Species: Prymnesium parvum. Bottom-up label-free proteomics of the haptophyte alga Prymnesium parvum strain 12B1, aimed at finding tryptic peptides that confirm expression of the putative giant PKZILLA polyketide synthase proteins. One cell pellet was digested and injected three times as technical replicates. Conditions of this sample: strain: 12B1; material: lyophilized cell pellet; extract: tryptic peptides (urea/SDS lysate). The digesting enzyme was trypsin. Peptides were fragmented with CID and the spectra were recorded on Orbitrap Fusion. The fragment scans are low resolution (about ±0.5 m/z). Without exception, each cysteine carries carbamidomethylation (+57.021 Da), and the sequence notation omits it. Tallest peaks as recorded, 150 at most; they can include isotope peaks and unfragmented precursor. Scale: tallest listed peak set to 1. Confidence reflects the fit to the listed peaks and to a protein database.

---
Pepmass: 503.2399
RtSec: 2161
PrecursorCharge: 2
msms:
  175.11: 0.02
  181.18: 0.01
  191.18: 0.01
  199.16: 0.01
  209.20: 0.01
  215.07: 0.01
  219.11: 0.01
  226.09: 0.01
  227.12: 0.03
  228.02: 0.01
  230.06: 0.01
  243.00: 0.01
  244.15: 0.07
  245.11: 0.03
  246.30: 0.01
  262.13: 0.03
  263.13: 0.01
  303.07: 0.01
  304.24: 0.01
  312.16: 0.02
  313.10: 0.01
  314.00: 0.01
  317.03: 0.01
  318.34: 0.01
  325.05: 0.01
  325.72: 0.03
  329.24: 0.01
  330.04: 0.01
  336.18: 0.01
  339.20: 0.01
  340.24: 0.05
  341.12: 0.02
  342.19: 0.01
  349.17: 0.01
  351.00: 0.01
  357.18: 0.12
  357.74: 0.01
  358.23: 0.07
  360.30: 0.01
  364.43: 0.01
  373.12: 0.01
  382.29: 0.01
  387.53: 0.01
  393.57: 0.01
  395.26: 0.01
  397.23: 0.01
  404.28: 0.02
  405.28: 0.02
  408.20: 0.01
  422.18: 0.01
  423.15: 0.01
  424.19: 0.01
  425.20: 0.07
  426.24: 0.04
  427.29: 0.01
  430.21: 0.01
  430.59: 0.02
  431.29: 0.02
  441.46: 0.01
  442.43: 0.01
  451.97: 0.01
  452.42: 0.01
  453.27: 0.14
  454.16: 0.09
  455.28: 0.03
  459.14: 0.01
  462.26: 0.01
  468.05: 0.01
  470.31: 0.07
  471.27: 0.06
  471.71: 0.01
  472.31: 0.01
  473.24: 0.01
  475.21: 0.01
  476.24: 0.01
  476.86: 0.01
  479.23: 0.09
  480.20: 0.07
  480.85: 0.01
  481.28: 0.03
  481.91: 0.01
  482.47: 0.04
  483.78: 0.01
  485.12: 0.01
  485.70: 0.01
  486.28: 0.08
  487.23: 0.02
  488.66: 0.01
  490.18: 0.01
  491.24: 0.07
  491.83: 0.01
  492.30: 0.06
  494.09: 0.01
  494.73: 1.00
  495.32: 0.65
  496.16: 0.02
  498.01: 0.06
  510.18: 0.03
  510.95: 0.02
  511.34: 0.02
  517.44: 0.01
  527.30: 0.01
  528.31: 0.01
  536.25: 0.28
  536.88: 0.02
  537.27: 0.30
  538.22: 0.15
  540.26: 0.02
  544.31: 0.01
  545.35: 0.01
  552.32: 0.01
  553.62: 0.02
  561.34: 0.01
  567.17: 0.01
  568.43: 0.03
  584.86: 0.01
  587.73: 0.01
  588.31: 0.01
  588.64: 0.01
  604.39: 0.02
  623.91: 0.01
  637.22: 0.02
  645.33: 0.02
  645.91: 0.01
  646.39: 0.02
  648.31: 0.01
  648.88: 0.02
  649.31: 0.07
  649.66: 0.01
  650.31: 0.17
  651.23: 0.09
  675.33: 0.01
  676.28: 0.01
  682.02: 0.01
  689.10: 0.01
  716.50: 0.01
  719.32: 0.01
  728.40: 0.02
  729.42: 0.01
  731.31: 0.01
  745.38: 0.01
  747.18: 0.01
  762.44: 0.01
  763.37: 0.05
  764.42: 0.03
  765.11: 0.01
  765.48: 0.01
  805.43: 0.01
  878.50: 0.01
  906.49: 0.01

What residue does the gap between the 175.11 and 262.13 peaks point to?
Measured gap 87.02 versus residue mass 87.03: a match to serine (S).

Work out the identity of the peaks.
175.11: y1
262.13: y2
479.23: y4
536.25: y5
649.31: y6
357.18: b3
470.31: b4
404.28: y3-H2O
227.12: b2-NH3
340.24: b3-NH3
453.27: b4-NH3
510.18: b5-NH3
494.73: prec-H2O 2+

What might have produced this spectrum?
QDILGGCSR 99%

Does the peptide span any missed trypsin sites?
None were missed.

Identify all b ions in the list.
b3 and b4.

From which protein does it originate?
Crinkler (CRN) family protein (AB1Y20_007406, A0AB34IUX1), residues 321 to 329 (not unique: other genes encoding it, 1).